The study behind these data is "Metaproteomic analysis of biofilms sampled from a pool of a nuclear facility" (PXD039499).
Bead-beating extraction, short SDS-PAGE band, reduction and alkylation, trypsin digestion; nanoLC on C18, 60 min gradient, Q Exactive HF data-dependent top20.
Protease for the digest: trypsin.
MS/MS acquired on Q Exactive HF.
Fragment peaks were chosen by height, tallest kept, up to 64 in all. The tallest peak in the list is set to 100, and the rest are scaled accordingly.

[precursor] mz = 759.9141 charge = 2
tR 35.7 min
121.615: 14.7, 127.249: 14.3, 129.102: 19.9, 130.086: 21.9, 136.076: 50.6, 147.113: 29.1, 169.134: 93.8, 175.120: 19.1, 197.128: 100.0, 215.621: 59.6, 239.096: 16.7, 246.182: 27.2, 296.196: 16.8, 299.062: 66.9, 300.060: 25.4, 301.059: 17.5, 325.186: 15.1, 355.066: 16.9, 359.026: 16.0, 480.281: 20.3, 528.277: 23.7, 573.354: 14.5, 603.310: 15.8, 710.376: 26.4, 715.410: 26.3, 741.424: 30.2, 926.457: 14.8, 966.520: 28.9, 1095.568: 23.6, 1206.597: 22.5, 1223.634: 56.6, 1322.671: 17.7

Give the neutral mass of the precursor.
1517.814 Da, calculated as (m/z − 1.00728) × 2.

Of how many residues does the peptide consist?
Residue count: 14.

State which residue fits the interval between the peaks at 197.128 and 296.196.
Gap 99.068: valine (V), residue mass 99.068.

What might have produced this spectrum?
VPVQENATSIAYVK
Estimated confidence: confident
Lower-ranked matches: n/a

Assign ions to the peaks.
129.102 y1-H2O
130.086 y1-NH3
136.076 imm(Y)
147.113 y1
169.134 a2
197.128 b2
246.182 y2
296.196 b3
325.186 PVQ internal
480.281 y4
603.310 y11-H2O++
710.376 y13++
926.457 b9
966.520 y9
1095.568 y10
1206.597 y11-NH3
1223.634 y11

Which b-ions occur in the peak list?
b2, b3 and b9.

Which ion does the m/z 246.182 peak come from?
The identity of the m/z 246.182 peak is y2: the last 2 residues (VK), charge 1+.